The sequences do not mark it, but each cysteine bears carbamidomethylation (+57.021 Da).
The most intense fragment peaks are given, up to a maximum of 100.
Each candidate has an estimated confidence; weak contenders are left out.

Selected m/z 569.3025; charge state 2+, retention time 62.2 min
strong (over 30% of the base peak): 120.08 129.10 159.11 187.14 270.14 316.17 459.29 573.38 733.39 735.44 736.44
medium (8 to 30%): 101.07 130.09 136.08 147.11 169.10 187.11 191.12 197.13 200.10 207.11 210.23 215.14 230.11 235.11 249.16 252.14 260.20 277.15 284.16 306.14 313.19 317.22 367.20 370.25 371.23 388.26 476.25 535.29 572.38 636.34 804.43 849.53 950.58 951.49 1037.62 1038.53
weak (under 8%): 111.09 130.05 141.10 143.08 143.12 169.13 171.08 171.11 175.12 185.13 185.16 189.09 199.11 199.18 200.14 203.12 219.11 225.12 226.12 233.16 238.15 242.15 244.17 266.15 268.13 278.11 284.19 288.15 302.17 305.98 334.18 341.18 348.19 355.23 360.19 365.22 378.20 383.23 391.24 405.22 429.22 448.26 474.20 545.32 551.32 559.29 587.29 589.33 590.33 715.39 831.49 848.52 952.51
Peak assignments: 120.08 = imm F, 129.10 = y1-H2O, 130.09 = y1-NH3, 143.12 = int(GL-CO), 147.11 = y1, 159.11 = a2, 169.10 = b2-H2O, 171.08 = int(TS-H2O), 171.11 = int(GL), 187.11 = b2, 189.09 = int(TS), 191.12 = int(FA-CO), 199.11 = int(PT), 207.11 = int(SF-CO), 219.11 = int(FA), 235.11 = int(SF), 252.14 = int(APT-H2O), 260.20 = y2, 270.14 = int(APT), 306.14 = int(SFA), 316.17 = b3-H2O, 317.22 = y3, 334.18 = b3, 367.20 = y7++, 405.22 = b4, 448.26 = y4, 474.20 = int(PTSMG), 476.25 = y9++, 535.29 = y5, 587.29 = int(PTSMGL), 636.34 = y6, 733.39 = y7, 804.43 = y8, 951.49 = y9, 1038.53 = y10
Top candidate: VSFAPTSMGLK
Confidence: 99%
Bond coverage: 10 of 10; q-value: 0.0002; Protein: Oxidoreductase (Fad-binding domain) (CD630_28260, Q183Q9); Protein positions: 20-30; Organism: Clostridioides difficile; Residues whose order the peaks leave open: none
Apparently also in the isolation window: VSTLYIAQIK/2 at m/z 568.34, with 288.15 = b3, 388.26 = y3, 459.29 = y4, 572.38 = y5, 735.44 = y6, 848.52 = y7

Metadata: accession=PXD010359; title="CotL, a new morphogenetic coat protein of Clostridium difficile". The sample was sourced from Clostridioides difficile 630. Sample details: strain: 630; material: spores; extract: total spore proteins, urea 8 M. Proteins were cut into peptides with trypsin. Recorded with HCD fragmentation (instrument: Q Exactive HF).